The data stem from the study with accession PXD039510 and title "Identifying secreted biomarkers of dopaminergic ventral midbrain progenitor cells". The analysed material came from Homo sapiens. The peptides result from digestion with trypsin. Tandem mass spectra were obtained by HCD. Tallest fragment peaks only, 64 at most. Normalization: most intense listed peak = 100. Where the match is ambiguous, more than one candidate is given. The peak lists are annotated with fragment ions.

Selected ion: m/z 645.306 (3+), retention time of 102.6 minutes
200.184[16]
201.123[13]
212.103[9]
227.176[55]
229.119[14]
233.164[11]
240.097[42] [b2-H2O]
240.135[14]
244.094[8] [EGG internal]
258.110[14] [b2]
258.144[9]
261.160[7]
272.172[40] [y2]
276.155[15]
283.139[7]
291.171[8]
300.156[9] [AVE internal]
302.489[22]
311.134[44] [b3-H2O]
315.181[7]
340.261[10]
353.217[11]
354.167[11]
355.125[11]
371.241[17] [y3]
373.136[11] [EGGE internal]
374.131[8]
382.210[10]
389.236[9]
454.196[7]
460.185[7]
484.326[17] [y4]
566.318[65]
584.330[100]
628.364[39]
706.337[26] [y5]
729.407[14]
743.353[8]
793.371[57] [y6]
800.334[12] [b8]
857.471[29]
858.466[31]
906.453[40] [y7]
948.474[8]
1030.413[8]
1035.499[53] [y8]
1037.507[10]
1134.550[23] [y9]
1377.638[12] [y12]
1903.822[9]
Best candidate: EQAVEGGEVELSC[Cysteinyl]LVPR (90%)
Modified residues: cysteinylation on C13
Calculated monoisotopic mass: 1932.8921 Da
Cleavages seen: 10 of 16
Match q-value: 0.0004
Protein: Cell adhesion molecule 4 (CADM4, Q8NFZ8)
Protein positions: 133-149
Organism: Homo sapiens
Observed mass: 1932.896 Da